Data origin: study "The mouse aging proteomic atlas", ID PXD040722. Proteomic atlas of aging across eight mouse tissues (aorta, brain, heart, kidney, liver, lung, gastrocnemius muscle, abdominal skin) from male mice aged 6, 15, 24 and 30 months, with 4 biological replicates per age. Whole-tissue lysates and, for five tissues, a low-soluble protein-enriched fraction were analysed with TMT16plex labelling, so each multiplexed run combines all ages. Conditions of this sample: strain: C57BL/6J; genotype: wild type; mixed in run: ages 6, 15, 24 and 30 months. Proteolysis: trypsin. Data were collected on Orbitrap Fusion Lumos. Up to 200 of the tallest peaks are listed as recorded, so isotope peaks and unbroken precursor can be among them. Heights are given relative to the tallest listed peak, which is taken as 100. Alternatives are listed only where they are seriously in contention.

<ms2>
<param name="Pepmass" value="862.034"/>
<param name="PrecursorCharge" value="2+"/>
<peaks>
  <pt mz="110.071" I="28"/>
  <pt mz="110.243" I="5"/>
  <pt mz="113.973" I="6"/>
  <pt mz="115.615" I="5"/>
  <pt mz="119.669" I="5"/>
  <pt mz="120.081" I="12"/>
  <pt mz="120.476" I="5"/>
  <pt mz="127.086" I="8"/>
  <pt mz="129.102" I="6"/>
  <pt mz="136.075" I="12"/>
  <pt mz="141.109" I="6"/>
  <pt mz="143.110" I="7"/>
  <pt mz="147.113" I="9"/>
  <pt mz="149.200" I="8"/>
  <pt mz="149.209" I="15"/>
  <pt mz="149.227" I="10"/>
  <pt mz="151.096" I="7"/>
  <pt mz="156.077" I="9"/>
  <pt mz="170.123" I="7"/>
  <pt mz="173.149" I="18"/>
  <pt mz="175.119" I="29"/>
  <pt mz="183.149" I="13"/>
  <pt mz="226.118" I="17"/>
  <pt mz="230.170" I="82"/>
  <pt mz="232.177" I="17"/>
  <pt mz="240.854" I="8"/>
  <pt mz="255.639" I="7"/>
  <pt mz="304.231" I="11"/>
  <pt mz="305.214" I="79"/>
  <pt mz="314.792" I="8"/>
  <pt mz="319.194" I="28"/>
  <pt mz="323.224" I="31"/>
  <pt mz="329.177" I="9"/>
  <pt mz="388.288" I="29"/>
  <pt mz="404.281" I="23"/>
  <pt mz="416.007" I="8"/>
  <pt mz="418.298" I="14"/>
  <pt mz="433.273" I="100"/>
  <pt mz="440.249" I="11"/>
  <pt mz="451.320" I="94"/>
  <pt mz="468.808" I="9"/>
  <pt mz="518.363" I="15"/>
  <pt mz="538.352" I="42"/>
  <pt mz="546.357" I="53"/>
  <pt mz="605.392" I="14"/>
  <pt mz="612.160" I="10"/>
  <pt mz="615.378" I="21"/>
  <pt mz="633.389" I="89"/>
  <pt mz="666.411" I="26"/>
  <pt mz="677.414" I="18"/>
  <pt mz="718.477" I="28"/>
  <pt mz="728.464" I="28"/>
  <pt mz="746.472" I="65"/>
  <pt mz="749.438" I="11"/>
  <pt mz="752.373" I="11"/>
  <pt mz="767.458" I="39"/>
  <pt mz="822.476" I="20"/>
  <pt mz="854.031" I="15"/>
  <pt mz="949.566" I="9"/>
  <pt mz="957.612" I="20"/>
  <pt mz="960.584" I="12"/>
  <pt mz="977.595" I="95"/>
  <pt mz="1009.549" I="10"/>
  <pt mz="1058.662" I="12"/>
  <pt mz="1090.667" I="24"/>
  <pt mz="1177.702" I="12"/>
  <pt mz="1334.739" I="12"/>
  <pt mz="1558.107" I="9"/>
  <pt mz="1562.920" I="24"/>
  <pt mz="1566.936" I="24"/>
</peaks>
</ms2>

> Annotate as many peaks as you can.
451.320 y1+, 538.352 y2+, 666.411 y3+, 767.458 y4+, 977.595 y6+, 1177.702 y8+, 433.273 b1+, 546.357 b2+, 633.389 b3+, 746.472 b4+, 615.378 b3-H2O+, 728.464 b4-H2O+, 518.363 a2+, 605.392 a3+, 718.477 a4+, 440.249 internal PLTQ, 305.214 whole tag

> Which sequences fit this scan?
(+304.21)-QLSLPLTQSK(+304.21)
Posterior probability: 99%
Next best: nothing close